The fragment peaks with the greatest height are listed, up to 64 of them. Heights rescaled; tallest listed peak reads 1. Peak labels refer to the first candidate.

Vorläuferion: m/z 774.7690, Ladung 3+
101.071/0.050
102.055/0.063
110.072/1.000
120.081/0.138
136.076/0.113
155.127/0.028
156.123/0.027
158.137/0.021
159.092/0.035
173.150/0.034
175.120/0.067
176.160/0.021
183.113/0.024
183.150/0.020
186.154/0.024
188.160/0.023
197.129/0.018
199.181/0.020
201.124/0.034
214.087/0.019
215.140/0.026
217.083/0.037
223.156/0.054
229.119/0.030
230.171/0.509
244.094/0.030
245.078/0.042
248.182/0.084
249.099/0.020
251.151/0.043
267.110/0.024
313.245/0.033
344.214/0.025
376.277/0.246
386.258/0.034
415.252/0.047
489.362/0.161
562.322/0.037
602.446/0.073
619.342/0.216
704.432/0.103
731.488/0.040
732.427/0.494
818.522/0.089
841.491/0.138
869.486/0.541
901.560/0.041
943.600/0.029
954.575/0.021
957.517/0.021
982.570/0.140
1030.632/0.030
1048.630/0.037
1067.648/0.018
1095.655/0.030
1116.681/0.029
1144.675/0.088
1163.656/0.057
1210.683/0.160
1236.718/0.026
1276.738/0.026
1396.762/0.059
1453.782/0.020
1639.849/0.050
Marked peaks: y_1 +K[TMT6plex] (376.277) | y_2 +L (489.362) | y_3 +I (602.446) | y_4 +E (731.488) | y_5 +S (818.522) | b_1 +[TMT6plex]-N (344.214) | b_2 +A (415.252) | b_3 +F (562.322) | b_4 +G (619.342) | b_5 +L (732.427) | b_6 +H (869.486) | b_7 +L (982.570) | b_8 +I (1095.655) | b_9 +D (1210.683) | y_6-CH4SO (901.560) | y_7-CH4SO (1048.630) | y_8-CH4SO (1163.656) | y_9-CH4SO (1276.738) | a_5 (704.432) | a_6 (841.491) | a_7 (954.575) | int(ID-CO) (201.124) | int(SE) (217.083) | int(LH-CO) (223.156) | int(ID) (229.119) | int(LH) (251.151) | immonium E (102.055) | immonium H (110.072) | immonium F (120.081) | cleaved tag (230.171)
First choice: [TMT6plex]-NAFGLHLIDFM[Oxidation]SEILK[TMT6plex]
Estimated confidence: confident, 99%
Other contenders: none
Formula: C102[13C]8H174N22[15N]2O28S
Matched intensity: 79%
Protein: Condensin complex subunit 2 (NCAPH, Q15003)
Location: 127-142
Organism: Homo sapiens
Stretches of unproven order: F10-M11

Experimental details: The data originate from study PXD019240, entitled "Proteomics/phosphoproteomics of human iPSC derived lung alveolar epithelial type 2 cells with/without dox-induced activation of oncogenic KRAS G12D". In terms of species, the sample is from Homo sapiens. The sample: strain: iPSC line with NKX2-1 GFP and SFTPC tdTomato reporters; material: iPSC-derived alveolar epithelial type 2 cells; genotype: doxycycline-inducible KRAS G12D in AAVS1; extract: whole proteome; tmt mix: doxycycline vs vehicle. Enzyme: trypsin. The data come from Q Exactive HF-X. Fragments with a clear isotope pattern were recalculated as singly charged ions.